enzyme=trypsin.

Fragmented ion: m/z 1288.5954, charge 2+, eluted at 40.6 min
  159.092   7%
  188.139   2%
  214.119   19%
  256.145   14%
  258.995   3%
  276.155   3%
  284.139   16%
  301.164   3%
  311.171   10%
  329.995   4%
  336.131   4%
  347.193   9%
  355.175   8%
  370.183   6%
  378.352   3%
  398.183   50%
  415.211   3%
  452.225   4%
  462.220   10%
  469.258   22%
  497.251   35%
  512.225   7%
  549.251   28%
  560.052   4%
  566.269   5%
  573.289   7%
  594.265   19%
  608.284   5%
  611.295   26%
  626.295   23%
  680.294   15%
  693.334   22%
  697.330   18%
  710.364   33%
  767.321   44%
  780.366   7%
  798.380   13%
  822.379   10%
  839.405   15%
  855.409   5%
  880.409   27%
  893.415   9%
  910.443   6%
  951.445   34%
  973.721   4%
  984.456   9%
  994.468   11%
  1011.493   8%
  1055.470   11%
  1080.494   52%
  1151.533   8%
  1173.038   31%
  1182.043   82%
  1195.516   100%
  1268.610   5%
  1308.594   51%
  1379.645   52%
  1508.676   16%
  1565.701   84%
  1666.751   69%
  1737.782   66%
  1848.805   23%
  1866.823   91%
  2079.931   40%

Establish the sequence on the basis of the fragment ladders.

The neutral mass is 2575.176 Da for the 2+ precursor at m/z 1288.5954.

y series read C-terminus first; origin at water plus a proton (19.018):
y2 276.155: +257.137 = perhaps E + K, or R + T (order unknown)
y3 347.193: +71.038 = A
y4 462.220: +115.027 = D
y5 549.251: +87.031 = S
y6 680.294: +131.043 = M
y7 767.321: +87.027 = S
y8 880.409: +113.088 = L/I
y9 951.445: +71.036 = A
y10 1080.494: +129.049 = E
y11 1195.516: +115.022 = a gap consistent with D
y12 1308.594: +113.078 = L/I
y13 1379.645: +71.051 = A
y14 1508.676: +129.031 = E
y15 1565.701: +57.025 = G
y16 1666.751: +101.050 = T
y17 1737.782: +71.031 = A
y18 1866.823: +129.041 = E
y20 2079.931: +213.108 = perhaps G + R, or N + V (order unknown)
Difference between MH+ and the last y ion: 496.25 = a stretch that the mass alone does not identify

b ions in order from the N-terminus, measured from a proton (1.007):
b2 214.119: +213.112 = perhaps G + R, or N + V (order unknown)
b3 311.171: +97.052 = P
b4 497.251: +186.080 = W
b5 611.295: +114.044 = N
b6 710.364: +99.069 = V
b7 839.405: +129.041 = E
b8 910.443: +71.038 = A
b9 1011.493: +101.050 = T

Reading, N- to C-terminus: (213.112 Da)PWNVEATGEAL(115.022 Da)EALSMSDA(257.137 Da) (unresolved stretches are given as masses). L is written for L/I.

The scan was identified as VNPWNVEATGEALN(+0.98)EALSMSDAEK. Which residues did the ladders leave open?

213.112 Da is VN, whose residues add up to 213.111.
115.022 Da is N(+0.98), whose residues add up to 115.027.
257.137 Da is EK, whose residues add up to 257.138.
Calculated mass 2575.175 Da; observed 2575.176 Da.

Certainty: high
Labelled peaks: imm(W) at 159.092, b2 at 214.119, PW-CO internal at 256.145, y2 at 276.155, PW internal at 284.139, b3 at 311.171, y3 at 347.193, NPW internal at 398.183, y4 at 462.220, a4 at 469.258, b4 at 497.251, NPWN internal at 512.225, y5 at 549.251, b5-NH3 at 594.265, b5 at 611.295, PWNVE internal at 626.295, y6 at 680.294, b6-NH3 at 693.334, PWNVEA internal at 697.330, b6 at 710.364, y7 at 767.321, b7-NH3 at 822.379, b7 at 839.405, y8 at 880.409, b8-NH3 at 893.415, b8 at 910.443, y9 at 951.445, b9-NH3 at 994.468, b9 at 1011.493, y10 at 1080.494, y22-H2O(2+) at 1173.038, y22(2+) at 1182.043, y11 at 1195.516, y12 at 1308.594, y13 at 1379.645, y14 at 1508.676, y15 at 1565.701, y16 at 1666.751, y17 at 1737.782, y18-H2O at 1848.805, y18 at 1866.823, y20 at 2079.931